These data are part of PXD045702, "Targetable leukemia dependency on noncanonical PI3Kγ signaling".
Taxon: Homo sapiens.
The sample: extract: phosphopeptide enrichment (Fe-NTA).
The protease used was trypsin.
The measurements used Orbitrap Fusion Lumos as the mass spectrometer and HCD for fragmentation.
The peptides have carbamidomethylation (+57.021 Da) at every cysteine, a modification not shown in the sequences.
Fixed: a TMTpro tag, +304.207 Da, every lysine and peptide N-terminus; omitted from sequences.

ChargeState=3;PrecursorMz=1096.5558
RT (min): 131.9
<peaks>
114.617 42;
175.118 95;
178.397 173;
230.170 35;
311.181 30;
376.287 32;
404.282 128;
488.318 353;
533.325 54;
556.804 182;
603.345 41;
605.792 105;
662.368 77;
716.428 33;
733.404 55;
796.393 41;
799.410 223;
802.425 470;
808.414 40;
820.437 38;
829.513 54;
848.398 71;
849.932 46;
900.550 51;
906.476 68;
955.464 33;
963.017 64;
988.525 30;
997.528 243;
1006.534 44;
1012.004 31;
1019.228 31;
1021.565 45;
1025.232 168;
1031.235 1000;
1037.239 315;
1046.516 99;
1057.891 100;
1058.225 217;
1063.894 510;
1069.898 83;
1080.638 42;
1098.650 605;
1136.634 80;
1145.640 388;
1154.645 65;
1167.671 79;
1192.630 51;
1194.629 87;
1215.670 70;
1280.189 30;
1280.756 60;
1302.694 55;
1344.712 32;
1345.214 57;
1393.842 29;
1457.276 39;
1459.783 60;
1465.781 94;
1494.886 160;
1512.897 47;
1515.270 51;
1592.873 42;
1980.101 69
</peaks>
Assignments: {"175.118": "y1 +R", "488.318": "y4 +SIL", "603.345": "y5 +D", "716.428": "y6 +I", "829.513": "y7 +L", "900.550": "y8 +A", "1098.650": "y10 +PT", "1592.873": "y14", "1194.629": "y22++", "404.282": "b1 +V", "533.325": "b2 +E", "662.368": "b3 +E", "733.404": "b4 +A", "605.792": "b8++", "848.398": "b13++", "955.464": "b15++ +TL", "1012.004": "b16++ +L", "1080.638": "y10-H2O", "1167.671": "y11-H3PO4", "1280.756": "y12-H3PO4", "1393.842": "y13-H3PO4", "1494.886": "y14-H3PO4", "1980.101": "y19-H3PO4", "1145.640": "y22-H3PO4++", "802.425": "b5-H3PO4", "556.804": "b8-H3PO4++", "799.410": "b13-H3PO4++", "849.932": "b14-H3PO4++", "906.476": "b15-H3PO4++", "963.017": "b16-H3PO4++", "1046.516": "b17-H3PO4++", "376.287": "a1", "1063.894": "precursor-H3PO4+++", "311.181": "internal PGR"}
Proposed peptide: VEEAS[+79.9663]PGRPSSVDTLLS[+79.9663]PTALIDSILR
How sure: 0.99
PTMs: phosphorylation on S5 and phosphorylation on S17
Chemical formula: C130[13C]7H234N34[15N]2O52P2
Monoisotopic mass: 3286.6424 Da
Precursor mass error: +1.0 ppm
Intensity explained: 57%
Bond coverage: 16 of 26
Precursor neutral mass: 3286.646 Da